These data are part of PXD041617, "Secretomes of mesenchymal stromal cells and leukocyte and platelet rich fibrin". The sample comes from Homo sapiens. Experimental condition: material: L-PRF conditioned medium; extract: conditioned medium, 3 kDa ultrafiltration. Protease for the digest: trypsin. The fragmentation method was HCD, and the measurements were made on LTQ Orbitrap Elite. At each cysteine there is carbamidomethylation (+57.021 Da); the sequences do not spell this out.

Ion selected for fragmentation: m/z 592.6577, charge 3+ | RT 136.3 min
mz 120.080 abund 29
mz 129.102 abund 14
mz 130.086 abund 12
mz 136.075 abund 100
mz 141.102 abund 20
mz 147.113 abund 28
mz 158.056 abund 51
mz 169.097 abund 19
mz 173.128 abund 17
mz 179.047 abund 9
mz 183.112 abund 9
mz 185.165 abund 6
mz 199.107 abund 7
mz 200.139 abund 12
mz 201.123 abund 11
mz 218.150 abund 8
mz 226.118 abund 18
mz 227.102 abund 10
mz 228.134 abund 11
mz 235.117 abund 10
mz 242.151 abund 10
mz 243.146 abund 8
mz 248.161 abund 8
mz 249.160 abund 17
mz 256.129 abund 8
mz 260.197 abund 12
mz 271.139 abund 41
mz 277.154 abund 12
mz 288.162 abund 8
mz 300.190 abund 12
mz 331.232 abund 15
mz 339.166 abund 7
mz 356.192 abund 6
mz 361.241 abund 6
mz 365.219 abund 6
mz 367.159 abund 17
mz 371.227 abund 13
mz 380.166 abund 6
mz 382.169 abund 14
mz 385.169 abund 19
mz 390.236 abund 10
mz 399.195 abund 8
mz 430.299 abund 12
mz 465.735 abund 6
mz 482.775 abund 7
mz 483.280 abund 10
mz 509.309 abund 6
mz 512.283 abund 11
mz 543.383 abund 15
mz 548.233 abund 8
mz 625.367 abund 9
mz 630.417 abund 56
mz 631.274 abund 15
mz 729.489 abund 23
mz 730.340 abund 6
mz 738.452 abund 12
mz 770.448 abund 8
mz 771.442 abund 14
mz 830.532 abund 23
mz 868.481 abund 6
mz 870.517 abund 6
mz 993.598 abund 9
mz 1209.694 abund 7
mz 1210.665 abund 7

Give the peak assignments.
y1 at 147.113 | y2 at 260.197 | y3 at 331.232 | y4 at 430.299 | y5 at 543.383 | y6 at 630.417 | y7 at 729.489 | y8 at 830.532 | y9 at 993.598 | b1 at 158.056 | b2 at 271.139 | b3 at 399.195 | y1-H2O at 129.102 | y1-NH3 at 130.086 | b3-NH3 at 382.169 | a2 at 243.146 | int(PA-CO) at 141.102 | int(PA) at 169.097 | int(TV-CO) at 173.128 | int(TV-H2O) at 183.112 | int(TV) at 201.123 | int(QP) at 226.118 | int(LQ) at 242.151 | int(PAS) at 256.129 | int(VSL) at 300.190 | int(SLVA) at 371.227 | int(PASE) at 385.169 | int(PASEY) at 548.233 | immonium Y at 136.075

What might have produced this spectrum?
[Carbamyl]-NLQPASEYTVSLVAIK (fairly confident, 85%)

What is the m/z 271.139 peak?
Peak m/z 271.139 -> b2: the first 2 residues (NL), charge 1+.

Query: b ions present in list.
b1, b2 and b3.